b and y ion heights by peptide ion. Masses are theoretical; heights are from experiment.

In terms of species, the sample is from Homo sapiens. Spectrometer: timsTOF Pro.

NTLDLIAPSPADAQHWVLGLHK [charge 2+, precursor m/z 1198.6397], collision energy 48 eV
444.2089	75	b4
454.2773	34	y4
557.2930	91	b5
670.3770	100	b6
741.4141	10	b7
989.5679	55	y8
1188.6637	38	y10
1303.6906	77	y11
1407.7114	20	b14

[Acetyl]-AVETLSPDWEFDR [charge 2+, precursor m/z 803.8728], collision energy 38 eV
443.2137	38	b4
740.3825	100	b7
752.3362	68	y5
867.3632	68	y6
964.4159	81	y7
1051.4480	72	y8

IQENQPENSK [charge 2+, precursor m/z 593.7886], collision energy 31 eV
477.2303	83	y4
485.2354	73	b4
574.2831	100	y5
710.3468	59	b6
816.3846	63	y7
839.3893	38	b7
945.4272	56	y8
1073.4858	76	y9

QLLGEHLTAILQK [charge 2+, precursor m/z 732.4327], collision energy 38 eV
355.2340	100	b3
501.3395	70	y4
673.4243	61	y6
786.5084	87	y7
791.4410	70	b7
1076.6099	44	b10
1109.6313	77	y10
1222.7155	91	y11

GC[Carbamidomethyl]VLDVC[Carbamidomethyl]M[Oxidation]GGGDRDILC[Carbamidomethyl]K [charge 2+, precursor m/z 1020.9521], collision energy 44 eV
420.2275	86	y3
430.2119	98	b4
533.3116	100	y4
545.2388	73	b5
644.3073	57	b6
648.3385	76	y5
804.3379	57	b7
804.4396	62	y6
919.4666	31	y7
976.4880	64	y8
1065.4163	66	b10
1397.5970	41	y12

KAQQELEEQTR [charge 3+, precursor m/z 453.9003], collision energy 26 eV
276.1666	5	y2
293.1532	18	b5(2+)
328.1979	10	b3
388.2009	5	y6(2+)
404.2252	18	y3
456.2565	17	b4
533.2678	36	y4
585.2991	43	b5
662.3104	100	y5
698.3832	27	b6
775.3945	25	y6
827.4258	11	b7
904.4371	13	y7
956.4683	6	b8
1032.4956	10	y8

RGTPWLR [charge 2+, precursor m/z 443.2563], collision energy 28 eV
288.2030	28	y2
315.1775	19	b3
412.2303	34	b4
474.2823	42	y3
571.3351	100	y4
598.3096	51	b5
672.3828	31	y5
711.3937	18	b6
729.4042	11	y6

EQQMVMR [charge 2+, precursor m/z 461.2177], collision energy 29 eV
306.1594	28	y2
386.1670	11	b3
405.2278	28	y3
536.2683	93	y4
664.3269	100	y5
792.3855	17	y6

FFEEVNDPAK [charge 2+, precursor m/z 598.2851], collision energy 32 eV
295.1441	28	b2
315.2027	34	y3
430.2296	27	y4
544.2725	51	y5
553.2293	20	b4
643.3409	15	y6
652.2977	33	b5
766.3406	33	b6
772.3835	28	y7
901.4261	100	y8
1048.4945	24	y9

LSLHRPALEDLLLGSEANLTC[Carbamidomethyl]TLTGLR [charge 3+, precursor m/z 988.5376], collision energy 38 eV
517.7868	52	y9(2+)
566.8091	78	b10(2+)
607.3674	19	b5
623.3511	53	b11(2+)
660.4039	65	y6
679.8932	74	b12(2+)
736.4352	100	b13(2+)
764.9459	53	b14(2+)
820.4346	38	y7
872.9832	7	b16(2+)
908.5018	90	b17(2+)
921.4822	53	y8
1022.0653	58	b19(2+)
1038.5358	41	y19(2+)
1072.5891	54	b20(2+)
1130.5963	63	y21(2+)
1132.6110	35	b10
1148.6093	30	y10
1219.6464	44	y11
1245.6949	31	b11
1257.1732	78	y23(2+)
1259.6703	19	b23(2+)
1492.7424	34	y14
1615.9166	62	b15

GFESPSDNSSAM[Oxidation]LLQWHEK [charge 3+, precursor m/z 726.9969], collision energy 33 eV
276.1554	100	y2
334.1397	59	b3
413.2143	47	y3
421.1718	62	b4
550.7815	14	y8(2+)
599.2936	78	y4
605.2566	51	b6
727.3522	48	y5
730.3536	17	y12(2+)
787.8670	12	y13(2+)
831.3831	79	y14(2+)
840.4363	58	y6
879.9094	57	y15(2+)
921.3585	69	b9
923.4254	69	y16(2+)
953.5203	37	y7
987.9467	58	y17(2+)
1100.5558	34	y8